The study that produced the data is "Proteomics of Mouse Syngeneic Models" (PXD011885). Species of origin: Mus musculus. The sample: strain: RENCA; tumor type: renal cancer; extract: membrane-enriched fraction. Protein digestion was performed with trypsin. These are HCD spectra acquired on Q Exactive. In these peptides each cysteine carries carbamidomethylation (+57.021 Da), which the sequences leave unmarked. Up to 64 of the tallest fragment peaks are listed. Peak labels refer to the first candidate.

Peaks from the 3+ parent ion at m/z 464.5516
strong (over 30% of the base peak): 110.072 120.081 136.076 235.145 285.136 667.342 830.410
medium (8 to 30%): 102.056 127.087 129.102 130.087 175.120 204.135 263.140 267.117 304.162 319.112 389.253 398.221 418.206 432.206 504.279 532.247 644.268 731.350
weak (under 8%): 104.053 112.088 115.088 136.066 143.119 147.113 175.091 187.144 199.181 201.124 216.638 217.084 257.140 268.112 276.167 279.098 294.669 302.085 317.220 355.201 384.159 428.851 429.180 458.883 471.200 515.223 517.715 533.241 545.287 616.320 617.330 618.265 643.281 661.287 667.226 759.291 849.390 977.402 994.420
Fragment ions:
120.081 → imm F
110.072 → imm H
175.120 → y1
532.247 → y4
398.221 → b3
418.206 → y3
102.056 → imm E
432.206 → internal FHF
731.350 → b6
304.162 → y2
644.268 → y5-NH3
515.223 → y4-NH3
643.281 → y5-H2O
471.200 → internal HFAD
977.402 → y8-NH3
112.088 → imm R-NH3
759.291 → y6-NH3
545.287 → b4
994.420 → y8
661.287 → y5
616.320 → b5
Peptide matches:
#1 LFHFADENNER (0.99)
Mods: none; Formula: C61H86N18O20; Monoisotopic mass: 1390.6266 Da; Error: +4.6 ppm; Intensity explained: 34%; From protein: Translocating chain-associated membrane protein 2 (Tram2, Q924Z5); Location: 233-243; Protein's organism: Mus musculus; Stretches of unproven order: L1-H3